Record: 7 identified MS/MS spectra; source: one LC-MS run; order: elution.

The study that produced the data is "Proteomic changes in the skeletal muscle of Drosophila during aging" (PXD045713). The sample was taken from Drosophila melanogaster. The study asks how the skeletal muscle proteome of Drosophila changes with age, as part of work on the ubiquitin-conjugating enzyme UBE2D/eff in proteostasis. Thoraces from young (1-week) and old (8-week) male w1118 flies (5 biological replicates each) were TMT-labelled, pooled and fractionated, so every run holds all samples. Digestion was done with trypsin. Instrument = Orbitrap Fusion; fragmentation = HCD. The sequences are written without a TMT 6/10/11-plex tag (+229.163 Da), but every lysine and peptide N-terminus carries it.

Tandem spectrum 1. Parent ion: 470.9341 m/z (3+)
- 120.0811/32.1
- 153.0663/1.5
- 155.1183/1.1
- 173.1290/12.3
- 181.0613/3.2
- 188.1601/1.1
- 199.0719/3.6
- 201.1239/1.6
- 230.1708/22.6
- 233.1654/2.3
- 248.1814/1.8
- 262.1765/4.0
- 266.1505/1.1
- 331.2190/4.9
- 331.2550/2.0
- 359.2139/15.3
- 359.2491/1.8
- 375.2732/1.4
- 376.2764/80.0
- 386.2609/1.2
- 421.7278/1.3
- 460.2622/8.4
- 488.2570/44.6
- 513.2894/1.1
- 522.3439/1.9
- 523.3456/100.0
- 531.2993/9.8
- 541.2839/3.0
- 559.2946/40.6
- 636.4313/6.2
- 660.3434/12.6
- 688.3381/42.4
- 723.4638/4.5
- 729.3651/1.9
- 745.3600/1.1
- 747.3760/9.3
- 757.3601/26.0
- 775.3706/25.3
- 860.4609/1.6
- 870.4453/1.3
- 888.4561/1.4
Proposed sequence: EEAESLFK
Conf.: very strong, 99%
Alternative assignments: n/a
Modifications: only the fixed ones
Calculated mass: 1409.7808 Da
Bond coverage: 7 of 7
What each peak is: imm F (120.0811), internal SL-CO (173.1290), internal SL (201.1239), whole tag (230.1708), y(2)²⁺ (262.1765), a(1) (331.2190), b(1) (359.2139), y(1)-NH3 (359.2491), y(1) (376.2764), a(2) (460.2622), b(2) (488.2570), y(2) (523.3456), a(3) (531.2993), b(3)-H2O (541.2839), b(3) (559.2946), y(3) (636.4313), a(4) (660.3434), b(4) (688.3381), y(4) (723.4638), a(5) (747.3760), b(5)-H2O (757.3601), b(5) (775.3706), a(6) (860.4609), b(6)-H2O (870.4453), b(6) (888.4561)

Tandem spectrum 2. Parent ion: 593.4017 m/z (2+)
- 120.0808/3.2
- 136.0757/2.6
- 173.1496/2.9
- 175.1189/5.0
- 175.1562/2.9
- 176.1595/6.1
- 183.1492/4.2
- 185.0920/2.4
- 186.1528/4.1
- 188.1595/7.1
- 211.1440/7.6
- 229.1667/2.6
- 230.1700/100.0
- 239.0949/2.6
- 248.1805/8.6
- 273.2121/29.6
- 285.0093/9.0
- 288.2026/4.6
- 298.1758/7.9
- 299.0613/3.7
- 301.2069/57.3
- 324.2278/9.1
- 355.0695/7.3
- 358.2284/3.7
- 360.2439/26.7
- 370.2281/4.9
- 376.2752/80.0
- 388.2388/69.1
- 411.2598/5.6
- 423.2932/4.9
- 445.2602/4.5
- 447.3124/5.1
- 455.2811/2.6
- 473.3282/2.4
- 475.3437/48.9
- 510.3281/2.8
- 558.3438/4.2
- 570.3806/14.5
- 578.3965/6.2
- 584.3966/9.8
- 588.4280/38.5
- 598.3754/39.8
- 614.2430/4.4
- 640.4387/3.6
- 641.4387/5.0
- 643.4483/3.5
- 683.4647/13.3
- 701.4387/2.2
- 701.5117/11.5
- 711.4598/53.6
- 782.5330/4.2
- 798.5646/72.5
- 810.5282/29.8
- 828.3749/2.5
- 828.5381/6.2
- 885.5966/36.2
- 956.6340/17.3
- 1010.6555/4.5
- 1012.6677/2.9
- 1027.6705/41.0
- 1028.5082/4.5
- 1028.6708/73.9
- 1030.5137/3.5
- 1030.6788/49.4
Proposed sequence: ASPLLVK
Conf.: very strong, 99%
Alternative assignments: n/a
Modifications: only the fixed ones
Calculated mass: 1184.7898 Da
Bond coverage: 6 of 6
Source protein: Bloated, isoform D (blo, B7YZT7)
Residues: 857-863
What each peak is: internal PL-CO (183.1492), internal SP (185.0920), internal PL (211.1440), whole tag (230.1700), a(1) (273.2121), internal SPL (298.1758), b(1) (301.2069), internal PLL (324.2278), a(2) (360.2439), b(2)-H2O (370.2281), y(1) (376.2752), b(2) (388.2388), internal SPLL (411.2598), internal PLLV (423.2932), y(2) (475.3437), a(4) (570.3806), precursor-H2O²⁺ (584.3966), y(3) (588.4280), b(4) (598.3754), a(5) (683.4647), y(4) (701.5117), b(5) (711.4598), a(6) (782.5330), y(5) (798.5646), b(6) (810.5282), y(6) (885.5966)

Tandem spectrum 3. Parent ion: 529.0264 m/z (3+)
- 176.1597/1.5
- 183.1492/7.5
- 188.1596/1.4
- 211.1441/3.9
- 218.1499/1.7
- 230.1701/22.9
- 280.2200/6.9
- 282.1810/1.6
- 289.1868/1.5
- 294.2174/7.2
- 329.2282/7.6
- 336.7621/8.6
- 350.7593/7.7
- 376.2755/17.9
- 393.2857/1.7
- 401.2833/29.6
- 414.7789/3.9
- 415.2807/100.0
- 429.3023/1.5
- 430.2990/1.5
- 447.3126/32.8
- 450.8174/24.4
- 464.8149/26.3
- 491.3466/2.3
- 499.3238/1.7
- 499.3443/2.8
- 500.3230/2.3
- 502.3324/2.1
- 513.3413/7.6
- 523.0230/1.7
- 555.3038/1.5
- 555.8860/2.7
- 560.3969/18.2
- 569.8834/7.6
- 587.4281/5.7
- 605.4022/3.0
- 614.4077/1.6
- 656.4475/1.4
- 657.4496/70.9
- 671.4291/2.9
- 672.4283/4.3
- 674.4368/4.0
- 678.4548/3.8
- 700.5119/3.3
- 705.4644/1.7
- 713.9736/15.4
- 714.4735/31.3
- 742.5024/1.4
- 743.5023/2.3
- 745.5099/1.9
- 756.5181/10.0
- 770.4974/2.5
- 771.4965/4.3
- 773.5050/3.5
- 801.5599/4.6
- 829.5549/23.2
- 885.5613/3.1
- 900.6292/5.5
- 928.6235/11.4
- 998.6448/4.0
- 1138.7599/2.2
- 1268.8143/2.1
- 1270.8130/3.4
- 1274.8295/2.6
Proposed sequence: KLEVPLAK
Conf.: very strong, 99%
Alternative assignments: n/a
Modifications: only the fixed ones
Calculated mass: 1584.0583 Da
Bond coverage: 7 of 7
Source protein: UDP-glucose:glycoprotein glucosyltransferase (Uggt, Q09332)
Residues: 153-160
What each peak is: internal PL-CO (183.1492), internal PL (211.1441), whole tag (230.1701), internal PLA (282.1810), b(1)²⁺ (294.2174), y(4)²⁺ (329.2282), b(2)²⁺ (350.7593), y(1) (376.2755), b(3)²⁺ (415.2807), y(2)-H2O (429.3023), y(2) (447.3126), b(4)²⁺ (464.8149), b(5)²⁺ (513.3413), precursor-H2O³⁺ (523.0230), y(3) (560.3969), b(6)²⁺ (569.8834), b(1) (587.4281), b(7)²⁺ (605.4022), y(4) (657.4496), b(2) (700.5119), y(5) (756.5181), a(3) (801.5599), b(3) (829.5549), y(6) (885.5613), a(4) (900.6292), b(4) (928.6235), y(7) (998.6448), b(6) (1138.7599)

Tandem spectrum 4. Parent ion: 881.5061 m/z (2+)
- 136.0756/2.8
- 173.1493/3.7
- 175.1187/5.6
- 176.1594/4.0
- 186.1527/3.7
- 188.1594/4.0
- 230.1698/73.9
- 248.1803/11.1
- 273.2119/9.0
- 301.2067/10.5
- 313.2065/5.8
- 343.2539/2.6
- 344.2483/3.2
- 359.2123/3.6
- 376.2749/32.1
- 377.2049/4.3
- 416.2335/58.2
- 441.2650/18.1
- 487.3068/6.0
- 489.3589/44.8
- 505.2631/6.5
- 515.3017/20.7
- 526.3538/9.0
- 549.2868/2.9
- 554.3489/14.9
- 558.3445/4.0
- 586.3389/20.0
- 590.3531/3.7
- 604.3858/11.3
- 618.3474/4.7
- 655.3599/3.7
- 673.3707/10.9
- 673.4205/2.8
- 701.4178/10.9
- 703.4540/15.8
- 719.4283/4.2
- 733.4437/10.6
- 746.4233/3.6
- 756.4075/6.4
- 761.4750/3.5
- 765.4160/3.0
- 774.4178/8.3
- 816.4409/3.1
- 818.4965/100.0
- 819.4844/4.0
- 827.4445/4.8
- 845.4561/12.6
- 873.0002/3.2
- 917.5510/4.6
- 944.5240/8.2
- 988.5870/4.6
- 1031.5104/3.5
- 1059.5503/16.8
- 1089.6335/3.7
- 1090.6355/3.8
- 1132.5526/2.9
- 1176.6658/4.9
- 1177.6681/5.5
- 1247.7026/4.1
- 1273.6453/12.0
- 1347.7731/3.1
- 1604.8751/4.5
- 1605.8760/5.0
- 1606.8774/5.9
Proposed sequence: ADVASTAVDVDLK
Conf.: very strong, 99%
Alternative assignments: n/a
Modifications: only the fixed ones
Calculated mass: 1760.9926 Da
Bond coverage: 12 of 12
Source protein: Dehydrogenase/reductase SDR family protein 7-like (CG7601, Q9Y140)
Residues: 148-160
What each peak is: whole tag (230.1698), a(1) (273.2119), b(1) (301.2067), y(1) (376.2749), b(2) (416.2335), a(3) (487.3068), y(2) (489.3589), b(3) (515.3017), a(4) (558.3445), b(4) (586.3389), y(3) (604.3858), b(5)-H2O (655.3599), b(5) (673.3707), y(4) (703.4540), a(6) (746.4233), b(6)-H2O (756.4075), b(6) (774.4178), b(7)-H2O (827.4445), b(7) (845.4561), y(6) (917.5510), b(8) (944.5240), y(7) (988.5870), b(9) (1059.5503), y(8) (1089.6335), y(8) isotope (1090.6355), y(9) (1176.6658), y(9) isotope (1177.6681), y(10) (1247.7026), b(11) (1273.6453)

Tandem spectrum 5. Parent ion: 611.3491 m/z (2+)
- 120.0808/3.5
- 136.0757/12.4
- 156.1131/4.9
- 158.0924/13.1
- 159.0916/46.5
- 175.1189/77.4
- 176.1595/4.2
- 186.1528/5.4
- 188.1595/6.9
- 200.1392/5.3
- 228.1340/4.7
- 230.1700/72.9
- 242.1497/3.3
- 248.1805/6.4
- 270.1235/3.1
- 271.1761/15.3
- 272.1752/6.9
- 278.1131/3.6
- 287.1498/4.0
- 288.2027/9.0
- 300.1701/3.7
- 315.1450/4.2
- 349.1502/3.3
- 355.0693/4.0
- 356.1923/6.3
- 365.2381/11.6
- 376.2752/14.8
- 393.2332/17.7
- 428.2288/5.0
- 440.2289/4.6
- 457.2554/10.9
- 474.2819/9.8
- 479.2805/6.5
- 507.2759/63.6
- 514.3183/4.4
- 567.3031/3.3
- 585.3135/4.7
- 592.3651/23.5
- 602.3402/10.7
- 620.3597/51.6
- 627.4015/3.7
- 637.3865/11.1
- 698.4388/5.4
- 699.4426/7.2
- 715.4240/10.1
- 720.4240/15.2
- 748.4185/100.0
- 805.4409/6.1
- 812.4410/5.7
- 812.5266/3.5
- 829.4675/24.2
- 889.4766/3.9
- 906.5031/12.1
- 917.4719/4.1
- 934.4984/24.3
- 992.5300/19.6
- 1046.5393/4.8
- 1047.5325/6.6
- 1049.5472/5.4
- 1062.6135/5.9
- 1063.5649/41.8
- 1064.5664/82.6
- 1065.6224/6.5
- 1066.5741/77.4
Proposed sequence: YNIQWLR
Conf.: very strong, 99%
Alternative assignments: n/a
Modifications: only the fixed ones
Calculated mass: 1220.6869 Da
Bond coverage: 6 of 6
Source protein: Multidrug resistance protein homolog 65 (Mdr65, Q00748)
Residues: 474-480
What each peak is: imm Y (136.0757), y(1)-NH3 (158.0924), imm W (159.0916), y(1) (175.1189), internal NI-CO (200.1392), internal NI (228.1340), whole tag (230.1700), internal IQ (242.1497), y(2)-NH3 (271.1761), internal WL-CO (272.1752), internal QW-CO (287.1498), y(2) (288.2027), internal WL (300.1701), internal QW (315.1450), internal NIQ (356.1923), a(1) (365.2381), b(1) (393.2332), internal IQW (428.2288), y(3)-NH3 (457.2554), y(3) (474.2819), a(2) (479.2805), b(2) (507.2759), y(4)-NH3 (585.3135), a(3) (592.3651), y(4) (602.3402), b(3) (620.3597), y(5) (715.4240), a(4) (720.4240), b(4) (748.4185), y(6)-NH3 (812.4410), y(6) (829.4675), a(5) (906.5031), b(5)-NH3 (917.4719), b(5) (934.4984)

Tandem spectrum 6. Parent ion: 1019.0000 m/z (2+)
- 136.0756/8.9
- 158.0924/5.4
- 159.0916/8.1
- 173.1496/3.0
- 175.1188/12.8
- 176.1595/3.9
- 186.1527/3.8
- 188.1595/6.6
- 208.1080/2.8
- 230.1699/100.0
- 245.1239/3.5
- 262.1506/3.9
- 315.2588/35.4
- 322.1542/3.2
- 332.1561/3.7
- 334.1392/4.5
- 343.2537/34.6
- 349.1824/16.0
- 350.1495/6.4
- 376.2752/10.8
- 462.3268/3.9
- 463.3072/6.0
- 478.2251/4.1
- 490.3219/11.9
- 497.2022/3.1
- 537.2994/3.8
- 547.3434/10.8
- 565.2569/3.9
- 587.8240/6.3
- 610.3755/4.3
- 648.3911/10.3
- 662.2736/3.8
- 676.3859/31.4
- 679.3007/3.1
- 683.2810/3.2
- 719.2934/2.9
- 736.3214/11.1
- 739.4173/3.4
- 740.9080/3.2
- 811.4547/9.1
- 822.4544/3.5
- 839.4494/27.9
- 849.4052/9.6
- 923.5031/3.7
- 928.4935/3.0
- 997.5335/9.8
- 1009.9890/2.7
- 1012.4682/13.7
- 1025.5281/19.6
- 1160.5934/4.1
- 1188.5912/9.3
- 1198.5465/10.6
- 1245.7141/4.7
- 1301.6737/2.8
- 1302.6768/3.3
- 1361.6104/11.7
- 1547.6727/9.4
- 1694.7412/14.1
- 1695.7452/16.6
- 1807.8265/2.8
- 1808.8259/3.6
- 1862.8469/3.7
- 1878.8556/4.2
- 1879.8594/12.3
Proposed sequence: IFGEYWYLGNSESSR
Conf.: very strong, 99%
Alternative assignments: n/a
Modifications: only the fixed ones
Calculated mass: 2035.9842 Da
Bond coverage: 14 of 14
Source protein: GM01519p (Pld3, Q9VIF2)
Residues: 259-273
What each peak is: imm Y (136.0756), y(1)-NH3 (158.0924), imm W (159.0916), y(1) (175.1188), whole tag (230.1699), y(2)-NH3 (245.1239), y(2) (262.1506), a(1) (315.2588), internal YW-CO (322.1542), y(3)-NH3 (332.1561), internal FGE (334.1392), b(1) (343.2537), y(3) (349.1824), internal YW (350.1495), a(2) (462.3268), y(4) (478.2251), b(2) (490.3219), internal FGEY (497.2022), b(3) (547.3434), y(5) (565.2569), a(4) (648.3911), y(6)-NH3 (662.2736), b(4) (676.3859), y(6) (679.3007), y(7)-NH3 (719.2934), y(7) (736.3214), a(5) (811.4547), b(5) (839.4494), y(8) (849.4052), a(6) (997.5335), precursor-H2O²⁺ (1009.9890), y(9) (1012.4682), b(6) (1025.5281), a(7) (1160.5934), b(7) (1188.5912), y(10) (1198.5465), b(8) (1301.6737), b(8) isotope (1302.6768), y(11) (1361.6104), y(13) (1547.6727), y(14) (1694.7412), y(14) isotope (1695.7452)

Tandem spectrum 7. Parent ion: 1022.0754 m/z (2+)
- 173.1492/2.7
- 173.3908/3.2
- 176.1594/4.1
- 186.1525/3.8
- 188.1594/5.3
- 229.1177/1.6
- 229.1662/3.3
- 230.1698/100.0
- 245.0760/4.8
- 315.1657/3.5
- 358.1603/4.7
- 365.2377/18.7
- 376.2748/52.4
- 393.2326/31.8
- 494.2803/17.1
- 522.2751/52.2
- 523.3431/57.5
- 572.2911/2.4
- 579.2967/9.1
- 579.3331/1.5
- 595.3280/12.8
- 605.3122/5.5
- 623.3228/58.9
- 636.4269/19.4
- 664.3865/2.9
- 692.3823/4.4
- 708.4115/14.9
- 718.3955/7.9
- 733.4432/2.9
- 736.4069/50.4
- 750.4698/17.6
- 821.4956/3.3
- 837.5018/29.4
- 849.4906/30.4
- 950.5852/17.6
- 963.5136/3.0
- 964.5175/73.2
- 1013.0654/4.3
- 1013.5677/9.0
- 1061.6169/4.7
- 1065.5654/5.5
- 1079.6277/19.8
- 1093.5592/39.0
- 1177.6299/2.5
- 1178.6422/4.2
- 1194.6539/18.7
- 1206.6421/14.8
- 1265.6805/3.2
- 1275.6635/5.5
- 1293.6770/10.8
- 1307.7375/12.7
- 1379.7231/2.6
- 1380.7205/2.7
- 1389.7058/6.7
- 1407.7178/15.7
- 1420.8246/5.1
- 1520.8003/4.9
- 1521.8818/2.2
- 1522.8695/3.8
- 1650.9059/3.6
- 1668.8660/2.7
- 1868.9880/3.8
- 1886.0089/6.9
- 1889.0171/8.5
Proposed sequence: YETLLDELSNIFK
Conf.: very strong, 99%
Alternative assignments: n/a
Modifications: only the fixed ones
Calculated mass: 2042.1342 Da
Bond coverage: 12 of 12
What each peak is: internal LD (229.1177), whole tag (230.1698), internal DE (245.0760), internal LSN (315.1657), internal LDE (358.1603), a(1) (365.2377), y(1) (376.2748), b(1) (393.2326), a(2) (494.2803), b(2) (522.2751), y(2) (523.3431), a(3) (595.3280), b(3)-H2O (605.3122), b(3) (623.3228), y(3) (636.4269), a(4) (708.4115), b(4)-H2O (718.3955), y(4)-NH3 (733.4432), b(4) (736.4069), y(4) (750.4698), a(5) (821.4956), y(5) (837.5018), b(5) (849.4906), y(6) (950.5852), b(6) (964.5175), precursor-H2O²⁺ (1013.0654), precursor-NH3²⁺ (1013.5677), y(7)-H2O (1061.6169), a(7) (1065.5654), y(7) (1079.6277), b(7) (1093.5592), y(8)-NH3 (1177.6299), a(8) (1178.6422), y(8) (1194.6539), b(8) (1206.6421), a(9) (1265.6805), b(9)-H2O (1275.6635), b(9) (1293.6770), y(9) (1307.7375), a(10) (1379.7231), a(10) isotope (1380.7205), b(10)-H2O (1389.7058), b(10) (1407.7178), y(10) (1420.8246), b(11) (1520.8003), y(11) (1521.8818), y(12) (1650.9059)